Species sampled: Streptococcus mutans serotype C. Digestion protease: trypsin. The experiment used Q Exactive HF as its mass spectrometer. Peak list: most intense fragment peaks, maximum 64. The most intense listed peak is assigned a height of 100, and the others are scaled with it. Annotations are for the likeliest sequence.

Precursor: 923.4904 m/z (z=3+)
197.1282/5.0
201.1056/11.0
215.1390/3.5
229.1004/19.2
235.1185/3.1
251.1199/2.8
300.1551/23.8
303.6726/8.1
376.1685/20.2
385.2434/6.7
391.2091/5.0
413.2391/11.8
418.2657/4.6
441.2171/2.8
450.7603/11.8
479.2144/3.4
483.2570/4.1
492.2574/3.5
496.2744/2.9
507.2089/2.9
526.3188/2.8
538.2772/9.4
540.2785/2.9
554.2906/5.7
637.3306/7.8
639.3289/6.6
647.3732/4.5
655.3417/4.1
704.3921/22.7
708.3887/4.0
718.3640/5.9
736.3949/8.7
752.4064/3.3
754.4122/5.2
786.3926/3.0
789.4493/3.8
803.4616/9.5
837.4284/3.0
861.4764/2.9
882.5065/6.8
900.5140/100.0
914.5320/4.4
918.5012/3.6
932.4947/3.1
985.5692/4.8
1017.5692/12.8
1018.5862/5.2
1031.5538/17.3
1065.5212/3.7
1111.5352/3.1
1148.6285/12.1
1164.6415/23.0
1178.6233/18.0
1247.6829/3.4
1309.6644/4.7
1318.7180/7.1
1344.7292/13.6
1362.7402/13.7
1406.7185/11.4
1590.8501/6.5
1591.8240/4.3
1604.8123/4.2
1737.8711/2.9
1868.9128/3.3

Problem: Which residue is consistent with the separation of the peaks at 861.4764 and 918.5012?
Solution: The spacing of 57.0248 matches glycine (G), whose residue mass is 57.0215.

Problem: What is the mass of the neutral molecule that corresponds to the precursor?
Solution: Neutral mass = 3 × (m/z − 1.00728) = 2767.449 Da.

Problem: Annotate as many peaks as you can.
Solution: 418.2657: y4; 647.3732: y6 +TQ; 704.3921: y7 +G; 803.4616: y8 +V; 900.5140: y9 +P; 450.7603: y9^2+; 1031.5538: y10 +M; 1178.6233: y11 +F; 1309.6644: y12 +M; 655.3417: y12^2+; 1406.7185: y13 +P; 1604.8123: y15 +PT; 300.1551: b3 +LGE; 413.2391: b4 +I; 526.3188: b5 +I; 861.4764: b8 +TPH; 918.5012: b9 +G; 1017.5692: b10 +V; 1164.6415: b11 +F; 1362.7402: b13 +PT; 882.5065: y9-H2O; 1344.7292: b13-H2O; 385.2434: a4; 197.1282: int. PV; 201.1056: int. PM-CO; 215.1390: int. IT; 229.1004: int. PM; 235.1185: int. PH; 376.1685: int. PMF; 391.2091: int. PHGV; 483.2570: int. PVGTQ; 507.2089: int. PMFM; 538.2772: int. PHGVF; 554.2906: int. PVGTQA

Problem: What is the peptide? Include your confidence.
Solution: LGEIITPHGVFPTPMFMPVGTQATVK
Est. probability: 99%

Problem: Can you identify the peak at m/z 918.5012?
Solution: The peak at m/z 918.5012 is b9: the first 9 residues (LGEIITPHG), charge 1+.

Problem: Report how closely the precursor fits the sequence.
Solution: The calculated m/z comes out at 923.4886, for an error of +1.9 ppm.

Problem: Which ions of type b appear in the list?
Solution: b3, b4, b5, b8, b9, b10, b11 and b13.